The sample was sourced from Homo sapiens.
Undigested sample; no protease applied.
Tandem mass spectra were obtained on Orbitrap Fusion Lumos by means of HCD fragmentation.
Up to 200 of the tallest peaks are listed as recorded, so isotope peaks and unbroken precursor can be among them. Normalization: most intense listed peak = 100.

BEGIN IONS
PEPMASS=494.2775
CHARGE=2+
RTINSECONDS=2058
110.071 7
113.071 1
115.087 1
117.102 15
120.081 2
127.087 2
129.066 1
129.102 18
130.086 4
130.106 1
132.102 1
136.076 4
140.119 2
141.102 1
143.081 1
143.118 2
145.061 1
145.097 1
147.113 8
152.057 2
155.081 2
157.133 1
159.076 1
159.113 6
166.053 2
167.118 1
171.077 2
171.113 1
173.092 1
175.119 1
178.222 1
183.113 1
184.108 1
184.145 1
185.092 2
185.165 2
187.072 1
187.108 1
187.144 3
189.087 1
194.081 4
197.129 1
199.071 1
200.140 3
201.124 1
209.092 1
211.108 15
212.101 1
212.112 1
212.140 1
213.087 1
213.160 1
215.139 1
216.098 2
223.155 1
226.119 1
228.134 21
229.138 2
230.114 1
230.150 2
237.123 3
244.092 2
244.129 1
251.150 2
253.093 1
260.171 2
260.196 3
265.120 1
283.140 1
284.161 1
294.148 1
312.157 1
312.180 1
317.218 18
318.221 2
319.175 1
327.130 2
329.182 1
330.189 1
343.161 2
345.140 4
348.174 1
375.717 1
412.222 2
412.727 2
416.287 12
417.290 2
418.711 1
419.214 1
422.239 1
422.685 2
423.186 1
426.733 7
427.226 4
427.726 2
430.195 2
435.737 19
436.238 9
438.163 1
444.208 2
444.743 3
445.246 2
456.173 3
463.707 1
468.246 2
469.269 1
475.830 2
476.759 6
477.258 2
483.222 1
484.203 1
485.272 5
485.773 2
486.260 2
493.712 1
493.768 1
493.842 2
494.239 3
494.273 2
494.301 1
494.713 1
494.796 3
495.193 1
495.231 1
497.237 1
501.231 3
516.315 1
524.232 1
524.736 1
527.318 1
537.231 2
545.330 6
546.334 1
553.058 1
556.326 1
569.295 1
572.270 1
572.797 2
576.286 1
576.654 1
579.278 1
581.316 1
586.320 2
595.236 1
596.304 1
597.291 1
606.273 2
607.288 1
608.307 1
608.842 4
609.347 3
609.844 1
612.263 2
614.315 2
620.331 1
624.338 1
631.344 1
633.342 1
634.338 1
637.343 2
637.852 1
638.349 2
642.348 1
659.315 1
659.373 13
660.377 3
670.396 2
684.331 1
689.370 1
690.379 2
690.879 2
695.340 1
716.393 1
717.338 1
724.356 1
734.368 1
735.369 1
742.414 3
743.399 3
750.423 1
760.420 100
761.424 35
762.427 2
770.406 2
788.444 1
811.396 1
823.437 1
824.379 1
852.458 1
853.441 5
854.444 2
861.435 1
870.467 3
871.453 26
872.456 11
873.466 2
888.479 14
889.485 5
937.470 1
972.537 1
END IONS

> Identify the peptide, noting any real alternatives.
VQTNEVGLK (near certain)

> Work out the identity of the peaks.
760.42 (y7) | 761.42 (y7 iso1) | 871.45 (y8-NH3) | 228.13 (b2) | 435.74 (y8-H2O++) | 129.10 (y1-H2O) | 317.22 (y3) | 211.11 (b2-NH3) | 888.48 (y8) | 659.37 (y6) | 416.29 (y4) | 872.46 (y8-NH3 iso1) | 436.24 (y8-H2O++ iso1) | 147.11 (y1) | 545.33 (y5) | 889.49 (y8 iso1) | 485.27 (prec-H2O++) | 345.14 (int(TNE)) | 130.09 (y1-NH3) | 660.38 (y6 iso1) | 742.41 (y7-H2O) | 200.14 (a2) | 743.40 (y7-NH3) | 870.47 (y8-H2O) | 260.20 (y2) | 444.74 (y8++) | 244.09 (int(NE)) | 485.77 (prec-H2O++ iso1) | 216.10 (int(TN)) | 873.47 (y8-NH3 iso2) | 494.27 (prec++) | 417.29 (y4 iso1) | 229.14 (b2 iso1) | 318.22 (y3 iso1) | 762.43 (y7 iso2) | 444.21 (int(TNEV)) | 445.25 (y8++ iso1) | 327.13 (int(TNE-H2O)) | 343.16 (int(NEV)) | 143.12 (int(GL-CO)) | 329.18 (b3) | 642.35 (y6-NH3) | 527.32 (y5-H2O) | 230.11 (int(QT)) | 212.11 (b2-NH3 iso1) | 130.11 (y1-H2O iso1) | 171.11 (int(GL)) | 546.33 (y5 iso1) | 572.27 (b5) | 823.44 (b8-H2O) | 212.10 (int(QT-H2O)) | 312.16 (b3-NH3)

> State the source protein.
Carbamoyl-phosphate synthase [ammonia], mitochondrial (CPS1, P31327), residues 469 to 477.

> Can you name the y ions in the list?
y1, y2, y3, y4, y5, y6, y7 and y8.

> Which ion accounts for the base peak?
The peak at m/z 760.420 belongs to y7, i.e. the last 7 residues (TNEVGLK), charge 1+.

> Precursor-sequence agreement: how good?
By calculation the m/z is 494.2771, which means an error of +0.8 ppm.